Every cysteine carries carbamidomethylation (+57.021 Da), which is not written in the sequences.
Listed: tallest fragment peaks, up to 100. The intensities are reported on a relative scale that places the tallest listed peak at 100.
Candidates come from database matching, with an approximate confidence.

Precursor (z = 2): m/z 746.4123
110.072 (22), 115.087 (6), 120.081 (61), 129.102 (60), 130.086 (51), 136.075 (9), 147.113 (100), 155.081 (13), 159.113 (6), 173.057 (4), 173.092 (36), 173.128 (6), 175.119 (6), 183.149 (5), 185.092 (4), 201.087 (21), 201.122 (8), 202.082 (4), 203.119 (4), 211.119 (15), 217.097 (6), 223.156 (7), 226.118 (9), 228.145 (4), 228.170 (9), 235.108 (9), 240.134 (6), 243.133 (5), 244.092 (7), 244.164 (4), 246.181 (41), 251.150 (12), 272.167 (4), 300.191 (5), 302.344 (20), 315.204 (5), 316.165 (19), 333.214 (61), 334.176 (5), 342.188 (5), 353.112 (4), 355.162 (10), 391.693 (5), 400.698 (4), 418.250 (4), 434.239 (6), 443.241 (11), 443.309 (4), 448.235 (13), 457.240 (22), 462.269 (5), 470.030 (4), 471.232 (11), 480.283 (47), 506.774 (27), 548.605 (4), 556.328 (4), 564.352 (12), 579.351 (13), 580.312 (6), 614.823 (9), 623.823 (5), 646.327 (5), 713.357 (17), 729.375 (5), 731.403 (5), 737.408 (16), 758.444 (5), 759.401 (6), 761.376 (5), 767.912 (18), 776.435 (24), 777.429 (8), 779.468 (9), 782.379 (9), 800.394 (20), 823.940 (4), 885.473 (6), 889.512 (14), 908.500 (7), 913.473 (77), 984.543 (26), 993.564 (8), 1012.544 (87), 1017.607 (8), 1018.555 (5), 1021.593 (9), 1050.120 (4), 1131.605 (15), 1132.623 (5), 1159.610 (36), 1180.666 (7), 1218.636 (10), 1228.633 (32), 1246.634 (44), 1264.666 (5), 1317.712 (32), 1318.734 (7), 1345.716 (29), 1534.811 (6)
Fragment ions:
120.081	imm. F
129.102	y1-H2O+
130.086	y1-NH3+
147.113	y1+
173.128	int SL-CO
201.122	int SL
211.119	b2-NH3+
217.097	int FS-H2O
228.145	b2+
228.170	y2-H2O+
235.108	int FS
243.133	int EL
244.092	int NE
246.181	y2+
300.191	int SLV
315.204	y3-H2O+
316.165	int VFS-H2O
333.214	y3+
334.176	int VFS
342.188	b3+
391.693	b7-H2O++
400.698	b7++
448.235	b8-H2O++
457.240	b8++
462.269	y4-H2O+
471.232	b4+
480.283	y4+
506.774	b9++
579.351	y5+
580.312	b10++
614.823	b11-H2O++
623.823	b11++
713.357	b6+
737.408	p-H2O++
779.468	y7+
782.379	b7-H2O+
800.394	b7+
885.473	a8+
908.500	y8+
913.473	b8+
984.543	a9+
1012.544	b9+
1021.593	y9+
1132.623	y10-H2O+
1159.610	b10+
1228.633	b11-H2O+
1246.634	b11+
1264.666	y11+
1317.712	a12+
1345.716	b12+
Likeliest peptide: ARNELESLVFSVK
Confidence in the match: near certain, 99%
Modifications: none; Monoisotopic mass: 1490.8093 Da; Precursor error: +0.5 ppm; Explained intensity: 72%; Bonds covered: 11 of 12; Protein match: Cytosolic HSP70 (QR46_4664, A0A132NNL3); Organism: Giardia duodenalis

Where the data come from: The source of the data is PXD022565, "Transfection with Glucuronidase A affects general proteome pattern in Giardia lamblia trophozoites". Organism of origin: Giardia duodenalis assemblage B. Recorded for this sample: strain: WBC6; material: trophozoites; genotype: wild type (untransfected); medium: modified TYI-S-33. Protease for the digest: trypsin. Peptides were fragmented with HCD and the spectra were recorded on Q Exactive HF.